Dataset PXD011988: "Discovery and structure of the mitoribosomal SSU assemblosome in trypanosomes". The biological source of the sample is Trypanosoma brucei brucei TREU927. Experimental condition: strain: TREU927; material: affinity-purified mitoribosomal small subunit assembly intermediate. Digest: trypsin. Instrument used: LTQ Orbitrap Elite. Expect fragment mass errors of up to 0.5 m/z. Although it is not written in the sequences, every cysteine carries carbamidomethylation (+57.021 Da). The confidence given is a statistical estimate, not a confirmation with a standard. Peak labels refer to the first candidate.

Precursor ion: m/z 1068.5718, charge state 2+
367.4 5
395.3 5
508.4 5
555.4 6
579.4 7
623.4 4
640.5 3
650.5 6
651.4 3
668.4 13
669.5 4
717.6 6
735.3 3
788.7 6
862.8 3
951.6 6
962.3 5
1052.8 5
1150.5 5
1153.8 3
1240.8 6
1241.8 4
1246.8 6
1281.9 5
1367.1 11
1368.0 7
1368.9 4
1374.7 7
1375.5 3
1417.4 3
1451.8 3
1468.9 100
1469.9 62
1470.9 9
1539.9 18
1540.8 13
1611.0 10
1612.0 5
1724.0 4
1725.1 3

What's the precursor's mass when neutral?
2135.129 Da, which is the difference m/z − 1.00728 multiplied by 2.

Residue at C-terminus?
Arginine, R.

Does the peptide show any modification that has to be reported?
No modification to report.

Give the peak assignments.
y6: 717.6
y7: 788.7
y8: 951.6
y9: 1052.8
y10: 1153.8
y11: 1240.8
y13: 1468.9
y13^2: 735.3
y14: 1539.9
y15: 1611.0
y16: 1724.0
y16^2: 862.8
b7: 668.4
y13-NH3: 1451.8
b4-H2O: 395.3
b5-H2O: 508.4
b6-H2O: 579.4
b7-H2O: 650.5
a7: 640.5
b7-H2O+i: 651.4
b7+i: 669.5
y11+i: 1241.8
y13+i: 1469.9
y14+i: 1540.8
y15+i: 1612.0
y16+i: 1725.1

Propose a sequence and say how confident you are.
ELGILAAPMSTTYATQLSLR
Match probability: 99%